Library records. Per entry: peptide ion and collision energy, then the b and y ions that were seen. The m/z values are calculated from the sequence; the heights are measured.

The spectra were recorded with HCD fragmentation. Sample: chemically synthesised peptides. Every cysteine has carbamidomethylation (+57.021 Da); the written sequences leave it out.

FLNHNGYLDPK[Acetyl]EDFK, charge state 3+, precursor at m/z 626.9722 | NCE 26
```
147.113  5 y1
261.160  6 b2
294.181  27 y2
403.208  62 y6++
409.208  2 y3
423.698  4 b7++
460.722  11 y7++
517.264  1 y8++
537.754  13 b9++
538.251  18 y4
626.305  5 b5
683.326  11 b6
684.328  1 y11++
708.356  8 y5
805.409  100 y6
809.878  4 y13++
846.389  43 b7
920.436  31 y7
959.473  12 b8
1033.520  9 y8
1074.500  24 b9
```

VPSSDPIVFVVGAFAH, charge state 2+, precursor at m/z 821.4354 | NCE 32
```
156.077  100 y1
197.128  26 b2
227.114  34 y2
284.160  11 b3
371.193  7 b4
374.182  16 y3
445.219  9 y4
486.219  60 b5
502.241  49 y5
578.829  6 y11++
601.309  31 y6
696.356  30 b7
700.378  19 y7
771.901  24 y15++
795.425  9 b8
847.446  41 y8
942.493  11 b9
946.515  25 y9
1041.562  9 b10
1156.651  52 y11
1358.710  10 y13
1445.742  12 y14
```

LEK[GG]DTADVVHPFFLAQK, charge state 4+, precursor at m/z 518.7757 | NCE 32
```
147.113  15 y1
243.134  19 b2
275.171  7 y2
346.208  13 y3
351.177  3 b5++
425.745  15 y7++
444.209  3 b7++
459.293  8 y4
485.272  16 b3
494.274  35 y8++
543.277  3 b9++
543.808  13 y9++
593.343  16 y10++
600.299  6 b4
606.361  12 y5
610.656  4 y15+++
650.856  66 y11++
686.375  22 y12++
701.346  9 b5
736.898  5 y13++
753.429  11 y6
772.384  4 b6
794.412  9 y14++
850.482  100 y7
887.411  5 b7
987.541  16 y8
1086.609  5 y9
```

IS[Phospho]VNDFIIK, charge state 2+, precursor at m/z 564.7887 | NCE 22
```
147.113  56 y1
260.197  39 y2
281.090  59 b2
520.349  35 y4
609.228  14 b5
635.376  15 y5
749.419  85 y6
756.296  14 b6
848.488  74 y7
982.465  9 b8
1015.486  100 y8
```